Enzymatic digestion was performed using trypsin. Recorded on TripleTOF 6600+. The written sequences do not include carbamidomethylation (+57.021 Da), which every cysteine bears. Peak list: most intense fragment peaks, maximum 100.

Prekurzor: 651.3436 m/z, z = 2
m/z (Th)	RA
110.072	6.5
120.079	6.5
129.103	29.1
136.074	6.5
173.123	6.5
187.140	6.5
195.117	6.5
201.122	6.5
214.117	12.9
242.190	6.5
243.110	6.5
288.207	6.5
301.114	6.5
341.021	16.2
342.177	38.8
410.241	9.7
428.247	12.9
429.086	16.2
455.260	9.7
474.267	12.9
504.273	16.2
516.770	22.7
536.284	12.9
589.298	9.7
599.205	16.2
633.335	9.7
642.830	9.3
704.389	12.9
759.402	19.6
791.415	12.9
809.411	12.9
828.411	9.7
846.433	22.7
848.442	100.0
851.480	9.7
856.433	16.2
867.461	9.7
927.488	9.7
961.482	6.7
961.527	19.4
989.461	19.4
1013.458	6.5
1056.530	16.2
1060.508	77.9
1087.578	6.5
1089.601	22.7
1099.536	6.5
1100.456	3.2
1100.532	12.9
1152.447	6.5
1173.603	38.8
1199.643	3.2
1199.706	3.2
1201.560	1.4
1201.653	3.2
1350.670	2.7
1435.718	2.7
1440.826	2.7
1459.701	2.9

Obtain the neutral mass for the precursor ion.
Multiplying (m/z − 1.00728) by 2 gives a neutral mass of 1300.673 Da.

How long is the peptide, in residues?
Its length is 11 residues.

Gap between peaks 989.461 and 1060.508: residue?
The interval measures 71.047 and matches alanine (A), residue mass 71.037.

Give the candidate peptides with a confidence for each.
KLADDWVVEAR
Assignment confidence: secure

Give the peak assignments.
y9: 1060.508
y10: 1173.603
y6: 759.402
y8: 989.461
y7-18: 856.433
b9: 1056.530
b4: 428.247
y4: 474.267
b4-18: 410.241
b7: 828.411
b8: 927.488
precursor-17^2+: 642.830
b2: 242.190
Likely also present: VNQIGSLSESIR (2+), giving b2 214.117, b3 342.177, b4 455.260, y4 504.273, y6 704.389, y8 848.442, y9 961.527